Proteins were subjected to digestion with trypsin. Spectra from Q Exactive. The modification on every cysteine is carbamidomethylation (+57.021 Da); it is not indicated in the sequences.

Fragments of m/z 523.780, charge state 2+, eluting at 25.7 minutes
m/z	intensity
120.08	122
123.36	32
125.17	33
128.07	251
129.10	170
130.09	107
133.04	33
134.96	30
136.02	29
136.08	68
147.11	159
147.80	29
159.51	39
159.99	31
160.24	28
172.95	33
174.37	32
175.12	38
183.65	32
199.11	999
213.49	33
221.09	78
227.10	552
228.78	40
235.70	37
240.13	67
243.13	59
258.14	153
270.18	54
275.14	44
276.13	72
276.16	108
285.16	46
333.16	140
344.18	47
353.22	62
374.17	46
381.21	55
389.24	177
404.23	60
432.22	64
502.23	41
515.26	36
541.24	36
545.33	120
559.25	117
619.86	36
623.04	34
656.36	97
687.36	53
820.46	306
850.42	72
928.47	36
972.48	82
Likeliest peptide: (+26)-AEFQGVLEK [90%]
Modified residues: an acetaldehyde adduct on the N-terminus
Calculated monoisotopic mass: 1045.5444 Da
Matched intensity: 70%
Bonds covered: 7 of 8
Measured neutral mass: 1045.545 Da
Order not shown by the fragments: A1-E2
Fragment annotation: 120.08 imm. F | 129.10 y1-H2O | 130.09 y1-NH3 | 147.11 y1 | 199.11 a2 | 227.10 b2 | 243.13 int. LE | 258.14 y2-H2O | 270.18 int. GVL | 276.13 int. FQ | 276.16 y2 | 285.16 int. QGV | 333.16 int. FQG | 374.17 b3 | 389.24 y3 | 432.22 int. FQGV | 502.23 b4 | 541.24 b5-H2O | 545.33 y5 | 559.25 b5 | 656.36 y6-NH3 | 820.46 y7